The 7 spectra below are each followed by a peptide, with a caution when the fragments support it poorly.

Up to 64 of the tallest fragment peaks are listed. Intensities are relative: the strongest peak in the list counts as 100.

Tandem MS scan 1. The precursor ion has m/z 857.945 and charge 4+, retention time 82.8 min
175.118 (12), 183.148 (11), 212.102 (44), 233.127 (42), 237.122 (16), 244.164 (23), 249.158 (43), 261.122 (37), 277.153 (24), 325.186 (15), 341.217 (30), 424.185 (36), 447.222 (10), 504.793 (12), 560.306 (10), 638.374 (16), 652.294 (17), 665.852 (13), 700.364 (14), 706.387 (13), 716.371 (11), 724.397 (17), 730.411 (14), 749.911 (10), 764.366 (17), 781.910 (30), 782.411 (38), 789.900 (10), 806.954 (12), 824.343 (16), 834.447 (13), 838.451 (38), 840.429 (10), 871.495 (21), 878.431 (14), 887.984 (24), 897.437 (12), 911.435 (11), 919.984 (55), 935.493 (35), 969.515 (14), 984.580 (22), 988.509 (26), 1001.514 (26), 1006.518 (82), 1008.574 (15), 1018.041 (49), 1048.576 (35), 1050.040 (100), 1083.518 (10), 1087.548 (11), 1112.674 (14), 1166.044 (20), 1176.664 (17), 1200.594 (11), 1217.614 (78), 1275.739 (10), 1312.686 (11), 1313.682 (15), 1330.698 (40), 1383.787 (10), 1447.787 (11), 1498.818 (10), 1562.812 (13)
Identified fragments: y1+ +R (175.118), y6+ (706.387), y7+ +Q (834.447), y8+ +T (935.493), y9+ +L (1048.576), y10+ +K (1176.664), y11+ +V (1275.739), y11++ (638.374), y13+ +GD (1447.787), y13++ (724.397), y14+ +D (1562.812), y14++ (781.910), y15++ +I (838.451), y16++ +Y (919.984), y17++ +Y (1001.514), y18++ +P (1050.040), y18+++ (700.364), b3+ +[Acetyl]-KFE (447.222), b4+ +L (560.306), b6+ +GL (730.411), b8+ +EF (1006.518), b10+ +PN (1217.614), b11+ +L (1330.698), b11++ (665.852), y8-CH4SO+ (871.495), y9-CH4SO+ (984.580), y10-CH4SO+ (1112.674), y13-CH4SO+ (1383.787), y14-CH4SO+ (1498.818), y14-CH4SO++ (749.911), y16-CH4SO++ (887.984), y17-CH4SO++ (969.515), y18-CH4SO++ (1018.041), b8-H2O+ (988.509), b10-NH3+ (1200.594), b11-H2O+ (1312.686), b11-NH3+ (1313.682), int. PN (212.102), int. PY-CO (233.127), int. YI-CO (249.158), int. PY (261.122), int. YI (277.153), int. PNL (325.186), int. PYY (424.185), int. PYYID (652.294), y14++ 13C (782.411)
Best match: [Acetyl]-KFELGLEFPNLPYYIDGDVKLTQSM[Oxidation]AIIR (50%)

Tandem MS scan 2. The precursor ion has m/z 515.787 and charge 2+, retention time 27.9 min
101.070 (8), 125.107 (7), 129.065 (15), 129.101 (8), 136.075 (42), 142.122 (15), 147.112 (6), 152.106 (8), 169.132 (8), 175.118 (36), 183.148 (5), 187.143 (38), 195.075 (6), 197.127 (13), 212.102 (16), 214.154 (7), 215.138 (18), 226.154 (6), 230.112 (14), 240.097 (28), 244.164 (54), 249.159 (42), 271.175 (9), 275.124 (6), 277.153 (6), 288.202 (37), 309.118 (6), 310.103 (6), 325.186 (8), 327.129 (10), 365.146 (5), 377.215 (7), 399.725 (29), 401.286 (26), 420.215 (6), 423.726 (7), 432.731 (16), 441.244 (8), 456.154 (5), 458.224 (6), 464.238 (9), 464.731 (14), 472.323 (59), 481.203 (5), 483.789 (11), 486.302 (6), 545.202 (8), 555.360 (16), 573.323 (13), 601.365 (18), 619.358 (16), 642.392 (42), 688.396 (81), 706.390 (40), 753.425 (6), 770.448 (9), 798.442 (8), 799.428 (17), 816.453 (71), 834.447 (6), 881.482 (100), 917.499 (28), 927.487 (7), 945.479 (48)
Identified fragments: y1+ +R (175.118), y2+ +I (288.202), y3+ +I (401.286), y4+ +A (472.323), y5+ +M[Oxidation] (619.358), y6+ +S (706.390), y7+ +Q (834.447), b2+ +LT[Dehydrated] (197.127), b3+ +Q (325.186), y2-NH3+ (271.175), y5-CH4SO+ (555.360), y6-CH4SO+ (642.392), y7-CH4SO+ (770.448), a2+ (169.132), precursor-CH4SO++ (483.789), imm(Q) (101.070)
Best match: LT[Dehydrated]QSM[Oxidation]AIIR (85%)
Molecular formula: C44H79N13O13S
Matched intensity: 28%
Protein: Glutathione S-transferase class-mu 26 kDa isozyme (P08515)

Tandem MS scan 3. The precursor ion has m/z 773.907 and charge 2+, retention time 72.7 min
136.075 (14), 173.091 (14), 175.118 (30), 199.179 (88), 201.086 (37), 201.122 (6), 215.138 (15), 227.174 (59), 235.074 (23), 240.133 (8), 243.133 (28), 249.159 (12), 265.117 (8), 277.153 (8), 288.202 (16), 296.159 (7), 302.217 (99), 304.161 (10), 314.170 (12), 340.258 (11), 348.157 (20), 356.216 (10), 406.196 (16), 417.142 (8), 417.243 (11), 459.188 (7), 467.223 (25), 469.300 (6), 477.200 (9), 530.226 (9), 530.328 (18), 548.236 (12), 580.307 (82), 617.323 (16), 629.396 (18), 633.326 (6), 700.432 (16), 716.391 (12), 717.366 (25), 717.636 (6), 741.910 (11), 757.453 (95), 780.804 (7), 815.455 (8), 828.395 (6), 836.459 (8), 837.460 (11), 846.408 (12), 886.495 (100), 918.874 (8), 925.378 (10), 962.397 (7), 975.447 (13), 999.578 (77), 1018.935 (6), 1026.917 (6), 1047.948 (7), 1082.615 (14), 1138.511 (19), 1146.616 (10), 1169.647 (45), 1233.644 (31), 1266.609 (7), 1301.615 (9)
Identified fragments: y1+ +R (175.118), y2+ +I (288.202), y3+ +D[Methyl] (417.243), y4+ +L (530.328), y5+ +V (629.396), y6+ +A (700.432), y7+ +G (757.453), y8+ +E (886.495), y9+ +L (999.578), y10+ +M[Oxidation] (1146.616), y11+ +S (1233.644), y11++ (617.323), b2+ +AE (201.086), b3+ +I (314.170), b5+ +SM[Oxidation] (548.236), y10-CH4SO+ (1082.615), y11-CH4SO+ (1169.647), b3-H2O+ (296.159), b5-H2O+ (530.226), a2+ (173.091), precursor-CH4SO++ (741.910), int. ISM[Oxidation] (348.157), int. LD[Methyl]I (356.216), int. EISM[Oxidation] (477.200)
Best match: AEISM[Oxidation]LEGAVLD[Methyl]IR (90%)
Molecular formula: C66H115N17O23S
Matched intensity: 47%
Protein: Glutathione S-transferase class-mu 26 kDa isozyme (P08515)

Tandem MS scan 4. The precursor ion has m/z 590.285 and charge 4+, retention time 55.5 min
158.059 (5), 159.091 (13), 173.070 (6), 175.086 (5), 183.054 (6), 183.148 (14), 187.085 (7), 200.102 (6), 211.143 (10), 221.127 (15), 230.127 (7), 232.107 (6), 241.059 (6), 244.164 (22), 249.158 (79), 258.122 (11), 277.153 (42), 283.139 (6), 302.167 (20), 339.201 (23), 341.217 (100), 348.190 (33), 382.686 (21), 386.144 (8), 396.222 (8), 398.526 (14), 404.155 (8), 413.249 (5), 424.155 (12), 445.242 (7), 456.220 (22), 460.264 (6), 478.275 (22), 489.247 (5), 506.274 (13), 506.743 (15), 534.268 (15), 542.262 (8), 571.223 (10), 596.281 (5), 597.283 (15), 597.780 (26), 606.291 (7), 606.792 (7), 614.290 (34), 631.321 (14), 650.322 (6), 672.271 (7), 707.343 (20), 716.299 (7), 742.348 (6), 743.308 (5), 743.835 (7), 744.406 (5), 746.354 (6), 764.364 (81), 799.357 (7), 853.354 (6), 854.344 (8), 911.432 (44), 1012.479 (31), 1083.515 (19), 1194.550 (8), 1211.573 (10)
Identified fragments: y2+ +PK (244.164), y3+ +P (341.217), y4+ +H (478.275), y6+ +GD (650.322), y7+ +G (707.343), y8+ +G (764.364), y8++ (382.686), y9+ +F (911.432), y9++ (456.220), y10+ +T (1012.479), y10++ (506.743), y11+ +A (1083.515), y11++ (542.262), y12+ +Q (1211.573), y12++ (606.291), y14++ +GW[Dioxidation] (743.835), b2+ +YI (277.153), b3+ +A (348.190), b4+ +W (534.268), b5+ +P (631.321), b6+ +L (744.406), y4-H2O+ (460.264), y8-H2O+ (746.354), y12-NH3+ (1194.550), y12-H2O++ (597.283), y12-NH3++ (597.780), y15-NH3++ (799.357), a2+ (249.158), a4+ (506.274), int. PL-CO (183.148), int. QA (200.102), int. PL (211.143), int. AW-CO (230.127), int. AW (258.122), int. PLQ (339.201), int. PLQG (396.222), int. QGW[Dioxidation] (404.155), int. PLQGW[Dioxidation] (614.290), int. PLQGW[Dioxidation]Q (742.348), imm(W) (159.091), y12++ 13C (606.792)
Best match: YIAWPLQGW[Dioxidation]QATFGGGDHPPK (90%)
Molecular formula: C111H152N28O30
Matched intensity: 82%
Protein: Glutathione S-transferase class-mu 26 kDa isozyme (P08515)

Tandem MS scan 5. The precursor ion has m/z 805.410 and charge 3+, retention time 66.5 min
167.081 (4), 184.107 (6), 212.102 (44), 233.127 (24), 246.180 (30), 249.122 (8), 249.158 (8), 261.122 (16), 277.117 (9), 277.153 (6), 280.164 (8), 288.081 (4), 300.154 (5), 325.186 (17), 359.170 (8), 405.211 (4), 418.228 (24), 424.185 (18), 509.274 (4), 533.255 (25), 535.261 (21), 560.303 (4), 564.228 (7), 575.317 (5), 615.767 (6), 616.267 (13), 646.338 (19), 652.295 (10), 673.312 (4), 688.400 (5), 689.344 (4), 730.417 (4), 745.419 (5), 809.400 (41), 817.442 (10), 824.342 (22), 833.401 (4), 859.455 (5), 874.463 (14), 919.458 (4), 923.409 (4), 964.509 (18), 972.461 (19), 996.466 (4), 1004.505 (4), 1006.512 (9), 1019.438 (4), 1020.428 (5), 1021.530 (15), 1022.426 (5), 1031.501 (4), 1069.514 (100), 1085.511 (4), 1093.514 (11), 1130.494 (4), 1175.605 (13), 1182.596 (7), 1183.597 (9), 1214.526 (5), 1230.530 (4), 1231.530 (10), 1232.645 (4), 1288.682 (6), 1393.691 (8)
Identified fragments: y2+ +VK (246.180), y4+ +GD (418.228), y5+ +D (533.255), y6+ +I (646.338), y7+ +Y (809.400), y8+ +Y (972.461), y9+ +P (1069.514), y9++ (535.261), y10+ +L (1182.596), y12+ +PN (1393.691), b3+ +KFE (405.211), b5+ +LG (575.317), b6+ +L (688.400), b7+ +E[Carbamidomethyl] (874.463), b8+ +F (1021.530), b8-NH3+ (1004.505), int. PN-CO (184.107), int. PN (212.102), int. PY-CO (233.127), int. FE-CO (249.122), int. YI-CO (249.158), int. PY (261.122), int. FE (277.117), int. YI (277.153), int. DGD (288.081), int. LE[Carbamidomethyl] (300.154), int. PNL (325.186), int. FPN (359.170), int. PYY (424.185), int. PYYID (652.295), y10+ 13C (1183.597)
Best match: KFELGLE[Carbamidomethyl]FPNLPYYIDGDVK (45%); alternatively K[Carbamidomethyl]FELGLEFPNLPYYIDGDVK (15%); alternatively [Carbamidomethyl]-KFELGLEFPNLPYYIDGDVK (10%)

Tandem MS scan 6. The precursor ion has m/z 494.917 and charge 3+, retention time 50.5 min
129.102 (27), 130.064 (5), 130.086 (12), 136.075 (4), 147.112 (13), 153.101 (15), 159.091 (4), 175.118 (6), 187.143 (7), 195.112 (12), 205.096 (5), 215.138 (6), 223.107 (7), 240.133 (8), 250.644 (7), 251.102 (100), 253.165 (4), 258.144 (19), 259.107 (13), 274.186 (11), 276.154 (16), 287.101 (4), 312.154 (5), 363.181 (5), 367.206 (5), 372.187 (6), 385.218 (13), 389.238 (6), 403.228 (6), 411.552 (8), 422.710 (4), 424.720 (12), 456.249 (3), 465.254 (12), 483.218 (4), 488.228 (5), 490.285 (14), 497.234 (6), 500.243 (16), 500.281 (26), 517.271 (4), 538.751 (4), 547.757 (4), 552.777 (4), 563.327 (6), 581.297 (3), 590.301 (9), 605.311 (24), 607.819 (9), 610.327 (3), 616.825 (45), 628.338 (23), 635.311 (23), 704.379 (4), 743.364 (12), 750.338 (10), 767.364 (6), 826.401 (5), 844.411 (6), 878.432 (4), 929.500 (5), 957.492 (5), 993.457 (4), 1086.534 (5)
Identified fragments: y1+ +K (147.112), y2+ +E (276.154), y3+ +I (389.238), y4+ +T (490.285), y5+ +D (605.311), y6++ +K (367.206), y7++ +D (424.720), y10++ +LRD (616.825), y10+++ (411.552), b2+ +LD[Cation:Na] (251.102), b5+ +LRD (635.311), b6+ +D (750.338), b7+ +K (878.432), b8+ +D (993.457), b8++ (497.234), b9++ +T (547.757), y1-H2O+ (129.102), y1-NH3+ (130.086), y2-H2O+ (258.144), y10-H2O++ (607.819), b8-H2O++ (488.228), b9-H2O++ (538.751), a2+ (223.107), int. TI-CO (187.143), int. TI (215.138), int. LRD (385.218), int. LRDD (500.243)
Best match: LDLRDDKDTIEK and a sodium ion in place of a proton (+21.982 Da), position not fixed by the fragments (90%)

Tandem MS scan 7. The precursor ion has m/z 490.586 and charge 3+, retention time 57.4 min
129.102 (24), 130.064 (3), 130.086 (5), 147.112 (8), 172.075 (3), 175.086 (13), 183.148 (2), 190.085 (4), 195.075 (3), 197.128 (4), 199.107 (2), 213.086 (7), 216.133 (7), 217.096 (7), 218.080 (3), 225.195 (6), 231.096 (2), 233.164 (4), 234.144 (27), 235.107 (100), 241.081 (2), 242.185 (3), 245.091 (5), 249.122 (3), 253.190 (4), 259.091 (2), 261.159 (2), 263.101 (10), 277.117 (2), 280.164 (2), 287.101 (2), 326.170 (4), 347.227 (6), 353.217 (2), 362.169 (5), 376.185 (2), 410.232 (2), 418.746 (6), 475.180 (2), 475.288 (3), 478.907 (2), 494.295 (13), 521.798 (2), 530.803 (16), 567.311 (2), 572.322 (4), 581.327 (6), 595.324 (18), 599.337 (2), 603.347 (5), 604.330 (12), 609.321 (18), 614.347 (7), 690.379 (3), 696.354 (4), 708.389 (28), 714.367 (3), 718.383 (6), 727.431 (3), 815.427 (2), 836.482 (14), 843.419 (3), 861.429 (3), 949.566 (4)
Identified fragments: y1+ +K (147.112), y2+ +S (234.144), y3+ +L (347.227), y4+ +F (494.295), y5+ +D (609.321), y6+ +V (708.389), y7+ +K (836.482), y7++ (418.746), y8+ +L (949.566), y8++ (475.288), y10++ +ET[Formyl] (604.330), b2+ +DF (263.101), b7+ (861.429), y1-H2O+ (129.102), y1-NH3+ (130.086), y2-H2O+ (216.133), y6-H2O+ (690.379), y7-NH3++ (410.232), y9-H2O++ (530.803), y10-H2O++ (595.324), b2-H2O+ (245.091), b7-H2O+ (843.419), a2+ (235.107), int. ET[Formyl]-CO (231.096), int. FL-CO (233.164), int. ET[Formyl]-H2O (241.081), int. LK (242.185), int. FE-CO (249.122), int. ET[Formyl] (259.091), int. FL (261.159), int. FE (277.117), int. VDF (362.169), int. DFL (376.185)
Best match: DFET[Formyl]LKVDFLSK (85%)
Molecular formula: C68H104N14O22
Matched intensity: 75%
Protein: Glutathione S-transferase class-mu 26 kDa isozyme (P08515)

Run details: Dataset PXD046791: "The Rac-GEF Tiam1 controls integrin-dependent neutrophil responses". Sample from Mus musculus. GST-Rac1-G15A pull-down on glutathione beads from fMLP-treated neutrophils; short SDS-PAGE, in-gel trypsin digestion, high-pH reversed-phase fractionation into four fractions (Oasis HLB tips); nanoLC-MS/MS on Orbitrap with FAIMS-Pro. Conditions of this sample: material: neutrophils; treatment: fMLP; bait GST-Rac1-G15A; extract: GST-Rac1-G15A pull-down, high-pH reversed-phase fractions. enzyme=trypsin. Tandem mass spectra were obtained on Orbitrap Fusion Lumos by means of HCD fragmentation.